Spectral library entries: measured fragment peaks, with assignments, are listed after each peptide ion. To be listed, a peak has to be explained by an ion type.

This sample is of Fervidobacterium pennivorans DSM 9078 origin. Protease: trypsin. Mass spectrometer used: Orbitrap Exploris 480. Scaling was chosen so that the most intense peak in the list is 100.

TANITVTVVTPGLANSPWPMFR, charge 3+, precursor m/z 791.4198
145.0973:21% (a2)
155.0817:24% (b2-H2O)
173.0923:24% (b2)
173.1285:13% (TV-CO internal)
175.1192:18% (y1)
200.1397:13% (NI-CO internal)
201.1238:28% (TV internal)
228.1348:9% (NI internal)
268.1664:21% (PGL internal)
287.1350:43% (b3)
300.1921:9% (VTV internal)
339.2028:14% (PGLA internal)
372.2268:11% (a4)
400.2178:14% (b4)
401.2386:11% (TVTV internal)
417.2113:9% (y6(2+))
483.2541:11% (b5-H2O)
533.2556:11% (y4-NH3)
540.2766:16% (PGLANS internal)
550.2808:63% (y4)
582.3245:22% (b6-H2O)
678.3343:14% (y12-NH3(2+))
683.3718:13% (b7-H2O)
686.8457:25% (y12(2+))
736.3604:12% (y5)
782.4416:14% (b8-H2O)
833.4128:100% (y6)
920.4443:32% (y7)
1034.4882:51% (y8)
1105.5275:36% (y9)
1275.6353:15% (y11)
1355.6674:14% (y12-NH3)
1372.6862:62% (y12)
1473.7301:12% (y13)
Est. probability: 99%